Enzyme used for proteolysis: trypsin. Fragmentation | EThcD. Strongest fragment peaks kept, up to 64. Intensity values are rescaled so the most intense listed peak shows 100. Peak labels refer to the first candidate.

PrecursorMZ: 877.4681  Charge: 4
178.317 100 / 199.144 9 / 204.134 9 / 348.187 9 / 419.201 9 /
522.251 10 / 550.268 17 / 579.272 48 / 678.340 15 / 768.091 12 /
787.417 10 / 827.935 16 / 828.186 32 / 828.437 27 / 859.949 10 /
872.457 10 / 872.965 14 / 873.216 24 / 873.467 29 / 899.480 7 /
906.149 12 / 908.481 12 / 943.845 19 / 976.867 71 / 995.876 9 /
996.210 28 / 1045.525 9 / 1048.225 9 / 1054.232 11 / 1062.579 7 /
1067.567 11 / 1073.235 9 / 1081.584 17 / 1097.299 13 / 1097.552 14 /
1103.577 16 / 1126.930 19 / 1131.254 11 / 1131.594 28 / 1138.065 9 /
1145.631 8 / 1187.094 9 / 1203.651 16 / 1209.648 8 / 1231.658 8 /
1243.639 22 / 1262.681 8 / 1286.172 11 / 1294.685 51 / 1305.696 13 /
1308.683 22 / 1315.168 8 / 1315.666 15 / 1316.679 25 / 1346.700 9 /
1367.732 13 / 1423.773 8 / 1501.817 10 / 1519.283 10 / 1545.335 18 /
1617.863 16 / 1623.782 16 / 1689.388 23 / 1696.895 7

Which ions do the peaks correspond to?
204.134,y2
348.187,y4
522.251,y6
579.272,y7
678.340,y8
1062.579,y12
859.949,y18++
1262.681,y25++
1103.577,y33+++
827.935,y33++++
419.201,z5
1346.700,z15
787.417,z17++
908.481,z19++
1519.283,z30++
1131.254,z34+++
199.144,b2
906.149,b26+++
943.845,b27+++
976.867,b28+++
995.876,b29+++
899.480,c9
1081.584,c20++
1145.631,c21++
1231.658,c23++
1423.773,c27++
1501.817,c29++
1545.335,c30++
1689.388,c34++
872.965,p-H2O++++
873.216,p-NH3++++
828.186,y33++++ 13C
828.437,y33++++ 13C2
873.467,p-NH3++++ 13C
996.210,b29+++ 13C
1131.594,z34+++ 13C

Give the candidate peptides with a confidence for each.
VVPSAEGELTILHELSLELNKGDSLAIVGSSGSGK
P(correct): 99%